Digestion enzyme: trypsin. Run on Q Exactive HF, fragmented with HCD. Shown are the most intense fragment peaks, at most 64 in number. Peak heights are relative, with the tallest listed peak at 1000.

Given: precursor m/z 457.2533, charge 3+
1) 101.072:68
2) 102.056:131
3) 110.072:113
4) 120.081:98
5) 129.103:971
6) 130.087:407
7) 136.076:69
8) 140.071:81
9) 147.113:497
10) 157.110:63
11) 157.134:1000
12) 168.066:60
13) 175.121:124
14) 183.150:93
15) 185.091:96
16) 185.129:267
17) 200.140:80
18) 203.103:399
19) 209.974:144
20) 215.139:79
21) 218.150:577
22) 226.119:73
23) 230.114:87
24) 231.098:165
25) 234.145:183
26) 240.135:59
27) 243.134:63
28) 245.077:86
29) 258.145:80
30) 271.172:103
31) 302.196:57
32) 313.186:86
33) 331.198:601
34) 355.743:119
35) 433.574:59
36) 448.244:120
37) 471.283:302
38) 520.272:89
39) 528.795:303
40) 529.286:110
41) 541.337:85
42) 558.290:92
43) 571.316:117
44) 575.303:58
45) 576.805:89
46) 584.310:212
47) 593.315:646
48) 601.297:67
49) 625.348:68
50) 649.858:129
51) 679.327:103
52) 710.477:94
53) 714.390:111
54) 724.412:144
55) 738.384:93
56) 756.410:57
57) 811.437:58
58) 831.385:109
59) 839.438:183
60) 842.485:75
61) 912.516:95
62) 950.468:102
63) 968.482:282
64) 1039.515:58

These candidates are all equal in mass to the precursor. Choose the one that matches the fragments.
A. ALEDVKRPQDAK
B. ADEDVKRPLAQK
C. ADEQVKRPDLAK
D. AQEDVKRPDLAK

Answer: A (ALEDVKRPQDAK). Count of matched b and y ions: 11 for A, 2 for B, 6 for C and 6 for D.

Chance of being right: 0.99
Peak labels: 101.072 is immonium Q | 102.056 is immonium E | 129.103 is y1-18 | 130.087 is y1-17 | 147.113 is y1 | 157.134 is a2 | 185.129 is b2 | 200.140 is y2-18 | 215.139 is int LE-28 | 218.150 is y2 | 226.119 is int PQ | 243.134 is int LE | 245.077 is int ED | 433.574 is y11^3 | 471.283 is y8^2 | 528.795 is y9^2 | 558.290 is y5 | 576.805 is b10^2 | 584.310 is y10-18^2 | 593.315 is y10^2 | 649.858 is y11^2 | 714.390 is y6 | 842.485 is y7